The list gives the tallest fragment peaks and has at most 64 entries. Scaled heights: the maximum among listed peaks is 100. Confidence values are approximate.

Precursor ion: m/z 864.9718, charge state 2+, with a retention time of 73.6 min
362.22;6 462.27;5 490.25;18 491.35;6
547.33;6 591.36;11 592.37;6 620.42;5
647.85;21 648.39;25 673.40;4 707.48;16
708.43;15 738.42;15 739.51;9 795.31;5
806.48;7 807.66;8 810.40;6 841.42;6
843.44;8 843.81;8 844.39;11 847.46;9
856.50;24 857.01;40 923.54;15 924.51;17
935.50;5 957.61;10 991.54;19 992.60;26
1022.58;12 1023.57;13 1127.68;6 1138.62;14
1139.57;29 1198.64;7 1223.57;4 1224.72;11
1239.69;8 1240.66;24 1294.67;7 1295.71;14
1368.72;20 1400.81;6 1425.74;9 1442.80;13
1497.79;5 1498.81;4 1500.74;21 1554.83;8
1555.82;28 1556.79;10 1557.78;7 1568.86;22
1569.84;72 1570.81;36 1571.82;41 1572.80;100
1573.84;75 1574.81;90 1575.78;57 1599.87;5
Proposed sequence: [+304.2071]-GQTFGQVSNAFIR, fairly high
Elemental formula: C71[13C]7H122N20[15N]2O22
Calculated mass: 1727.9280 Da
Measured neutral mass: 1727.929 Da
Residues the ladder does not order: S8-N9, F11-I12
Annotation:
- 707.48: y6
- 806.48: y7
- 991.54: y9
- 1138.62: y10
- 1239.69: y11
- 362.22: b1
- 490.25: b2
- 591.36: b3
- 738.42: b4
- 795.31: b5
- 923.54: b6
- 1022.58: b7
- 1223.57: b9
- 1294.67: b10
- 1554.83: b12
- 462.27: a2
- 491.35: b2 isotope
- 739.51: b4 isotope

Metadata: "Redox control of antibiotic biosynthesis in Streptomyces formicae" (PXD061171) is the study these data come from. The sample under study is from Streptomyces formicae. Recorded for this sample: material: whole-cell biomass; medium: SFM agar; time: 5 days growth. Proteolysis was carried out with trypsin. These are CID spectra acquired on Orbitrap Eclipse. Fragments were measured at unit resolution, so match them within 0.5 m/z.